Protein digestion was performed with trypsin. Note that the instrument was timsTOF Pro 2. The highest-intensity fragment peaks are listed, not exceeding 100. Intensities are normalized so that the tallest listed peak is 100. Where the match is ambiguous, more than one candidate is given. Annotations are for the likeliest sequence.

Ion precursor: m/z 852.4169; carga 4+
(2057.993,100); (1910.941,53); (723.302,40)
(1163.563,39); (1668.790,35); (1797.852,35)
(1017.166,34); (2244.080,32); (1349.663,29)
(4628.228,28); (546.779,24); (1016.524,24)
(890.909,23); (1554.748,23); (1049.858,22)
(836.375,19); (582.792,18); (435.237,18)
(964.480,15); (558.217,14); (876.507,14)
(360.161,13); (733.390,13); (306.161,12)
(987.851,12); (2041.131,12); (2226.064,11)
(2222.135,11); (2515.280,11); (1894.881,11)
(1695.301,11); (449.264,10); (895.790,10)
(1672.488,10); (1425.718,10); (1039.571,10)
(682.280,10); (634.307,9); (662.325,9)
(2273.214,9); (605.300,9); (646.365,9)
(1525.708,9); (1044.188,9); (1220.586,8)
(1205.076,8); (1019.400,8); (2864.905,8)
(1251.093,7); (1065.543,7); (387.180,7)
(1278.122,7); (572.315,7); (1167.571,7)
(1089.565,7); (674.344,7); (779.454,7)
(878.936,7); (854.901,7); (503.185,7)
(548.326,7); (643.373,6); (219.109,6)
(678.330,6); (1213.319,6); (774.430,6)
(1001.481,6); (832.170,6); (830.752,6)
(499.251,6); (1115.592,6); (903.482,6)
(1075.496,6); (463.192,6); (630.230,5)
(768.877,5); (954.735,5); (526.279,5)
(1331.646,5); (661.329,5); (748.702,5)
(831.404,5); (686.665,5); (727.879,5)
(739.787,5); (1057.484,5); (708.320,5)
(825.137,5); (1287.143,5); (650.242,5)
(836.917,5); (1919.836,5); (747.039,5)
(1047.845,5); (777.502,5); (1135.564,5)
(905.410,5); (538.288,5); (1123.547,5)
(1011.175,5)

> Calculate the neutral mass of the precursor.
3405.638 Da, i.e. (m/z − 1.00728) × 4.

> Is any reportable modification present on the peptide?
Yes, it has acetylation on the N-terminus and oxidation on M2.

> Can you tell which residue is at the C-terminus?
That is lysine (K).

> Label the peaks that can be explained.
449.264 → y4
876.507 → y8
1039.571 → y9 +Y
1425.718 → y12 +EQE
1554.748 → y13 +E
1668.790 → y14 +N
1797.852 → y15 +E
1910.941 → y16 +I
2057.993 → y17 +F
686.665 → y17+++
2244.080 → y18 +W
748.702 → y18+++
1016.524 → y25+++
360.161 → b3 +(ac)-AM(ox)V
723.302 → b6 +SEF
836.375 → b7 +L
964.480 → b8 +K
546.779 → b9++ +Q
1163.563 → b10 +A
1349.663 → b11 +W
768.877 → y13-H2O++
890.909 → y15-NH3++
2226.064 → y18-H2O
558.217 → b5-H2O
1075.496 → b9-NH3
1331.646 → b11-H2O

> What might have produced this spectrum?
- (ac)-AM(ox)VSEFLKQAWFIENEEQEYVQTVKSSK - 99%

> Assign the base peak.
Peak m/z 2057.993 -> y17: the last 17 residues (FIENEEQEYVQTVKSSK), charge 1+.

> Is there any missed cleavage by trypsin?
After K8 and K25; 2 in total.

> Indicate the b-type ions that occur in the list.
b3, b6, b7, b8, b9, b10 and b11.